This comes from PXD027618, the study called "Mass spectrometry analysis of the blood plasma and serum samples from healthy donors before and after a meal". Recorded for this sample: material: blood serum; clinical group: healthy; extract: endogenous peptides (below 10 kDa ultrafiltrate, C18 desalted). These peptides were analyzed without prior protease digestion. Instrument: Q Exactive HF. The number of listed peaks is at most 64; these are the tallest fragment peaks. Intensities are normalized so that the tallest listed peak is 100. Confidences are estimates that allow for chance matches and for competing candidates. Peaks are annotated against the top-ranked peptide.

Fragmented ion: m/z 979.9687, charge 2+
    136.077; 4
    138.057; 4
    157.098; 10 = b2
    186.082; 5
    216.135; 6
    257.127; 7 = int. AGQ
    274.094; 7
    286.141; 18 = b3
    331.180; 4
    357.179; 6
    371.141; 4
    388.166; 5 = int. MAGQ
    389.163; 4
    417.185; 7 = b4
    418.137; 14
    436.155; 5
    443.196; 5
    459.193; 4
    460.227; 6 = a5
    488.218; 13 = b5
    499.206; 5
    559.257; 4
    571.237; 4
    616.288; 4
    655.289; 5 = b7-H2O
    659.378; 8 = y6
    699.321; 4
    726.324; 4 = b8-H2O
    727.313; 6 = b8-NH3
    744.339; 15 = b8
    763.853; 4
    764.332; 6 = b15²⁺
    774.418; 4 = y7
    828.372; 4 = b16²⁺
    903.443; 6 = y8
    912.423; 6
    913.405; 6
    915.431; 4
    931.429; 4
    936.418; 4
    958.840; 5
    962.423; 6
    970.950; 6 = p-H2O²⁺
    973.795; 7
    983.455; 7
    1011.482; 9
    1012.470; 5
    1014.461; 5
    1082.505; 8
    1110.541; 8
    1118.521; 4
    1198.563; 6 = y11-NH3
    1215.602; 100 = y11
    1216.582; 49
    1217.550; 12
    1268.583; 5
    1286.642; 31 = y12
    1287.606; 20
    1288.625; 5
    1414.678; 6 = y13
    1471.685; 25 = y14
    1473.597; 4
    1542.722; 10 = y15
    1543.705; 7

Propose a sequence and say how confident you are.
GVEMAGQAPSQEDRAQVVS [very strong, 99%]

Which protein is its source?
Talin-1 (TLN1, Q9Y490), residues 1285 to 1303.

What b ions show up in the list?
b2, b3, b4, b5, b8, b15 and b16.